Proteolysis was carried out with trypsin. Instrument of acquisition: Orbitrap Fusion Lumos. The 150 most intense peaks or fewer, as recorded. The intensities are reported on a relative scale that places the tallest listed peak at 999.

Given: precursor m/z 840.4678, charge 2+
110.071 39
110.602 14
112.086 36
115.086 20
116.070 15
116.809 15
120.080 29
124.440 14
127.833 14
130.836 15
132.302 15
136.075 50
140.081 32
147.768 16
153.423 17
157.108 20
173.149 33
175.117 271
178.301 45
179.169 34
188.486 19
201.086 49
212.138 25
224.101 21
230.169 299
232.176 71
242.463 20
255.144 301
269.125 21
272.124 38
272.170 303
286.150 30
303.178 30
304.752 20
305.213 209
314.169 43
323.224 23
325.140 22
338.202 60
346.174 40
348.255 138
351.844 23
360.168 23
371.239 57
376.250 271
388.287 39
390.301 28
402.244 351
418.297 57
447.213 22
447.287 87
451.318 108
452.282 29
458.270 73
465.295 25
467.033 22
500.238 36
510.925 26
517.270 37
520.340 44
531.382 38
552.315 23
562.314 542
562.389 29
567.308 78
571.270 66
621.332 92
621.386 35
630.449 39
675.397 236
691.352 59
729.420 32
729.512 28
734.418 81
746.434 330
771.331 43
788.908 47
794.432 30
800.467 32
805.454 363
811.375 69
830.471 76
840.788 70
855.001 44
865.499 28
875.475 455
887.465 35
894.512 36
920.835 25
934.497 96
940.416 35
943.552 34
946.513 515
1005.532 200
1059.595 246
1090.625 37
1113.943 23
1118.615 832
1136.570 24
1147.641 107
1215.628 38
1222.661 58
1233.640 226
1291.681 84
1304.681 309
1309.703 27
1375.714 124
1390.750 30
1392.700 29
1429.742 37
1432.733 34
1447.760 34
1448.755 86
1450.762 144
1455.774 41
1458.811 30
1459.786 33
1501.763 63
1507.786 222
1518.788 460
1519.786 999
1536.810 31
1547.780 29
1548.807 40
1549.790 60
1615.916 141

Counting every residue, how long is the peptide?
A total of 13 residues.

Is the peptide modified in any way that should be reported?
Yes. To be listed: a TMTpro tag on the N-terminus.

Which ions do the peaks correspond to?
mz,ion
175.117,y1 +R
272.170,y2 +P
371.239,y3 +V
458.270,y4 +S
621.332,y5 +Y
734.418,y6 +L
805.454,y7 +A
934.497,y8 +E
1005.532,y9 +A
1118.615,y10 +I
1233.640,y11 +D
1304.681,y12 +A
376.250,b1 +[TMTpro]-A
447.287,b2 +A
562.314,b3 +D
675.397,b4 +I
746.434,b5 +A
875.475,b6 +E
946.513,b7 +A
1059.595,b8 +L
1222.661,b9 +Y
157.108,y1-H2O
255.144,y2-NH3
1215.628,y11-H2O
1291.681,b10-H2O
1390.750,b11-H2O
348.255,a1
201.086,int AE
272.124,int AEA
314.169,int IAE
112.086,R-NH3 immonium
136.075,Y immonium
305.213,cleaved tag

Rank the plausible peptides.
[TMTpro]-AADIAEALYSVPR
How sure: 99%

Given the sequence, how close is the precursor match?
The calculated value is m/z 840.4680, and the resulting error is -0.3 ppm.

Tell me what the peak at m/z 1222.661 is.
m/z 1222.661 = b9; the first 9 residues (AADIAEALY), charge 1+.

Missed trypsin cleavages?
None were missed.